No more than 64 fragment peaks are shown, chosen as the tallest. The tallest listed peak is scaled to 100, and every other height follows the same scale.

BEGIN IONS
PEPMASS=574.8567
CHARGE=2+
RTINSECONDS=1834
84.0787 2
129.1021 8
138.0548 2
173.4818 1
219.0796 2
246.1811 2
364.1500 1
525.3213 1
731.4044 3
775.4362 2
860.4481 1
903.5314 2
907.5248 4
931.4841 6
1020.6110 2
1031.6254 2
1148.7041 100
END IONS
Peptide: KLYEAAVKKV
Assignment confidence: fairly confident, 90%
Modifications: none
Theoretical neutral mass: 1147.6965 Da
Matched intensity: 81%
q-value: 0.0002
Neutral mass: 1147.699 Da
What each peak is: 246.1811 (y2) | 775.4362 (b7) | 903.5314 (b8) | 907.5248 (y8) | 1020.6110 (y9) | 1031.6254 (b9) | 1148.7041 (p)

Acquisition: Material from Homo sapiens was analysed. The sample: run type: fraction series; strain: SK-N-MC expressing HLA-A*02:01; material: cells; health: Ewing sarcoma; treatment: untreated; extract: HLA class I peptides (bb7.2 immunoprecipitation); fraction: 4. The peptides under study were measured in the absence of a protease digestion step. The instrument used was Orbitrap Fusion.